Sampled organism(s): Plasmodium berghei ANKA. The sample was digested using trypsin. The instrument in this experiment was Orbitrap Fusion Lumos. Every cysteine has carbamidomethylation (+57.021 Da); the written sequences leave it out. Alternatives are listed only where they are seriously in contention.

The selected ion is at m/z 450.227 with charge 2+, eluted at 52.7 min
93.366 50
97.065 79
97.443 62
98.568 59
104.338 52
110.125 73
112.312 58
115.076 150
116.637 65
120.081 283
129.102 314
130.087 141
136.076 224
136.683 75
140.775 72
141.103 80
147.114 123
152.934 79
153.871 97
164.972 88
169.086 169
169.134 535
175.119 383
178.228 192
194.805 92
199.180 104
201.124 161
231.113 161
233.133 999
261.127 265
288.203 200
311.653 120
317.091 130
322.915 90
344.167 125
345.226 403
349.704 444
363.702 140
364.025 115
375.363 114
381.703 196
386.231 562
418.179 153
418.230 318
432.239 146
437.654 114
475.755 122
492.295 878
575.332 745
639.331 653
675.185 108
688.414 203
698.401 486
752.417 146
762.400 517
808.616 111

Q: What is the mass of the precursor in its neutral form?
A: Multiplying (m/z − 1.00728) by 2 gives a neutral mass of 898.439 Da.

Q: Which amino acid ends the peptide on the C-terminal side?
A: It is arginine (R).

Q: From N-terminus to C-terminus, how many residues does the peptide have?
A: 7 residues in total.

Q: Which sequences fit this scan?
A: M(+15.99)LM(+15.99)FGLR, very high

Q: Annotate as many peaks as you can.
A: 120.081 (immonium F), 175.119 (y(1)), 233.133 (a(2)), 261.127 (b(2)), 288.203 (y(2)), 311.653 (y(5)-NH3^2+), 344.167 (b(3)-CH4SO), 345.226 (y(3)), 418.230 (p-CH4SO^2+), 492.295 (y(4)), 575.332 (y(5)-CH4SO), 639.331 (y(5)), 688.414 (y(6)-CH4SO), 752.417 (y(6))

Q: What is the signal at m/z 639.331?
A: The identity of the m/z 639.331 peak is y(5): the last 5 residues (MFGLR), charge 1+.